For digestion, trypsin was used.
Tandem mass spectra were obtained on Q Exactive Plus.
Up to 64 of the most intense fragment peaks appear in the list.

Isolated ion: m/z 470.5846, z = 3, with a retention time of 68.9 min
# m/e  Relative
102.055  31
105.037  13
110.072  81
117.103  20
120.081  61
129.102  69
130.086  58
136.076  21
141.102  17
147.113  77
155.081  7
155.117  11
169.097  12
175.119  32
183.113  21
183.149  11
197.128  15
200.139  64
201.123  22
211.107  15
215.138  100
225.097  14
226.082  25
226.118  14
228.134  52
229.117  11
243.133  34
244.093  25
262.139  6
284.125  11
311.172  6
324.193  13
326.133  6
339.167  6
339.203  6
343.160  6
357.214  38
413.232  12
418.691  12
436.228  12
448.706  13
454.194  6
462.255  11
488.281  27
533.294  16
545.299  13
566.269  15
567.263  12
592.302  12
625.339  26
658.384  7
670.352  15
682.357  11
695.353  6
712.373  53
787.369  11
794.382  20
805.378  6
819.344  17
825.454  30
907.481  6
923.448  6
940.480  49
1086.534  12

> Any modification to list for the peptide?
Nope.

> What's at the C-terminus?
Lysine [K].

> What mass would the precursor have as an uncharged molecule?
1408.732 Da, found by subtracting 1.00728 from the m/z and multiplying the difference by 3.

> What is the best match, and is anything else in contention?
1. LENLDLSHNNLK (high)

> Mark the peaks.
102.06: Imm-E
110.07: Imm-H
129.10: y1-H2O
130.09: y1-NH3
147.11: y1
183.11: internal-LS-H2O
200.14: internal-NL-CO
201.12: internal-LS
215.14: a2
225.10: internal-SH
226.08: internal-EN-H2O
228.13: internal-NL
229.12: internal-LD
243.13: b2
244.09: internal-EN
339.17: b3-H2O
343.16: internal-NLD
357.21: y3-NH3
413.23: y7^2
488.28: y4
567.26: b10-NH3^2
625.34: y5
712.37: y6
825.45: y7
923.45: y8-NH3
940.48: y8

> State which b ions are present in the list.
b2.

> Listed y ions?
y1, y4, y5, y6, y7 and y8.

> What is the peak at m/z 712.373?
At m/z 712.373: y6, corresponding to the last 6 residues (SHNNLK), charge 1+.